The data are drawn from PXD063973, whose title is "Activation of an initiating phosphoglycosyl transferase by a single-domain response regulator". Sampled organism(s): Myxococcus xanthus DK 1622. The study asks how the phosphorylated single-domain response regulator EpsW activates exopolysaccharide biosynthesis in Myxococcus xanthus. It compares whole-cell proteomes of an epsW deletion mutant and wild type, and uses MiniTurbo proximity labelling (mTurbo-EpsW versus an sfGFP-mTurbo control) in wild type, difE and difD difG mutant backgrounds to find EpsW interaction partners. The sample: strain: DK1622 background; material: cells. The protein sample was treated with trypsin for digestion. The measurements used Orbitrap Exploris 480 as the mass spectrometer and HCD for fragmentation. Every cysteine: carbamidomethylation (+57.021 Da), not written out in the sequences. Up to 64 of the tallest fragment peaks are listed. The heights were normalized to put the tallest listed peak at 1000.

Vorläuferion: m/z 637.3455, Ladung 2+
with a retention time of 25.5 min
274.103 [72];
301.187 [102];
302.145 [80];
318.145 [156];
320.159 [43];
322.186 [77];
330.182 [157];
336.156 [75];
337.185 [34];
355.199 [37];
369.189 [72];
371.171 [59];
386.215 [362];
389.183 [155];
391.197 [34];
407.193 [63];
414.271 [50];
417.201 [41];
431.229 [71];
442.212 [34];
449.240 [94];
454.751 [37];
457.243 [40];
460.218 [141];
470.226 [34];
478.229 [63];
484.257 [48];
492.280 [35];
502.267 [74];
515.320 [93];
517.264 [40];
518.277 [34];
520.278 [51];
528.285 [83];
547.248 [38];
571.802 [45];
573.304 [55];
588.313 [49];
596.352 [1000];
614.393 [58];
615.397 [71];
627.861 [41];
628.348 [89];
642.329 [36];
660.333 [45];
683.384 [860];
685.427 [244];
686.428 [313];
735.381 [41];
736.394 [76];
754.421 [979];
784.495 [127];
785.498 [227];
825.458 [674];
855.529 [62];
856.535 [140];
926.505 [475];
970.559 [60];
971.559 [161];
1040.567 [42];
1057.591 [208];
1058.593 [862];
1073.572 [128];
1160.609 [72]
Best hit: LSFTAASPLPGGR (very high)
Chemical formula: C57H92N16O17; Calculated mass: 1272.6826 Da; Error: -4.9 ppm; Protein match: Uncharacterized protein (MXAN_0377, Q1DFC2)
Ions assigned:
  318.145 internal-SFT-H2O
  320.159 internal-FTA
  330.182 b3-H2O
  336.156 internal-SFT
  369.189 y4-NH3
  386.215 y4
  391.197 internal-FTAA
  407.193 internal-SFTA
  431.229 b4-H2O
  449.240 b4
  454.751 y10-H2O++
  492.280 a5
  502.267 b5-H2O
  520.278 b5
  528.285 y11-H2O++
  571.802 y12-H2O++
  573.304 b6-H2O
  596.352 y6
  628.348 prec-H2O++
  660.333 b7-H2O
  683.384 y7
  754.421 y8
  825.458 y9
  926.505 y10
  1073.572 y11
  1160.609 y12
Likely also present: TLSDAVAVTLGPK (2+, m/z 636.36): y3 301.187, y4 414.271, b4 417.201, y5 515.320, y7 685.427, y8 784.495, y9 855.529, y10 970.559, y11 1057.591